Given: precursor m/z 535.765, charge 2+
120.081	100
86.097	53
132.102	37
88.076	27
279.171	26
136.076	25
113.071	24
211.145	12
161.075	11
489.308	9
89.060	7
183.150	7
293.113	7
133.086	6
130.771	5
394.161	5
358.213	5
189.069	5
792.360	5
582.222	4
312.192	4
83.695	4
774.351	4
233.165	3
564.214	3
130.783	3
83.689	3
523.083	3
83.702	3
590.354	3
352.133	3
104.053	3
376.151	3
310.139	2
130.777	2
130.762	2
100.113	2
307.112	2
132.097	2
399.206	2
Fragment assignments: y1 132.10; y2 279.17; y4 489.31; y5 590.35; b2 189.07; b3 352.13; b5 582.22; b7 792.36; b5-H2O 564.21; b7-H2O 774.35; a2 161.08; internal PL-CO 183.15; internal PL 211.15; internal YE 293.11; internal TPL 312.19; internal PLF 358.21; internal YET-H2O 376.15; internal YET 394.16; L/I immonium 86.10; M immonium 104.05; F immonium 120.08; Y immonium 136.08
Top hit: GMYETPLFL
Probability: 99%
Alternatives: none found
Modified residues: none; Calculated mass: 1069.5154 Da; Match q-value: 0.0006; From protein: Nucleoprotein TPR (TPR, P12270); Position in protein: 2192-2200; Neutral mass: 1069.515 Da; Order not fixed by the main ion series: G1-M2, P6-L7

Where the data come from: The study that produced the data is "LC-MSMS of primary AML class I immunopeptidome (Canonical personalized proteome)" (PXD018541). Derived from Homo sapiens. Keep in mind that nobody digested this sample with a protease before measuring it. The spectra were recorded on Q Exactive HF.